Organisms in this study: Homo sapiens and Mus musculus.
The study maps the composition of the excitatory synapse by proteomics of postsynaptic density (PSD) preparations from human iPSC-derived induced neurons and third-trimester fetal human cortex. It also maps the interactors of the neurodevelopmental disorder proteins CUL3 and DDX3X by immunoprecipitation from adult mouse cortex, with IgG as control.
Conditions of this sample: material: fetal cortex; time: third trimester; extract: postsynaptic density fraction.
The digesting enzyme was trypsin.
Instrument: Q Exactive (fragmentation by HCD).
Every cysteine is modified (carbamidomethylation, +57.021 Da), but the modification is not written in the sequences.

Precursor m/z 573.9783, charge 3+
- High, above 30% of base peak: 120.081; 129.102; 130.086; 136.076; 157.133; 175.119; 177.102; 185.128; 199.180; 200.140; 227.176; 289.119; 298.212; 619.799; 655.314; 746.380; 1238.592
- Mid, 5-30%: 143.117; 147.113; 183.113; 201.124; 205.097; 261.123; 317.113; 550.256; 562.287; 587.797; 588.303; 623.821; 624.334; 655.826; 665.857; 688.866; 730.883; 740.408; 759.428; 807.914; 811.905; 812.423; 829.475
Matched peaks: 147.113 [y(1) +K] | 1238.592 [y(10)] | 619.799 [y(10)(2+)] | 655.314 [y(11)(2+) +A] | 227.176 [b(2) +IL] | 298.212 [b(3) +A] | 129.102 [y(1)-H2O] | 130.086 [y(1)-NH3] | 587.797 [y(10)-CH4SO(2+)] | 199.180 [a(2)] | 157.133 [int. LA-CO] | 185.128 [int. LA] | 120.081 [immonium F] | 588.303 [y(10)-CH4SO(2+)+i]
Plausible peptides:
- ILALAPTFEM[Oxidation]NPMKK, 70%
- ILALAPTFEMNPM[Oxidation]KK, 15%
Neutral mass: 1718.913 Da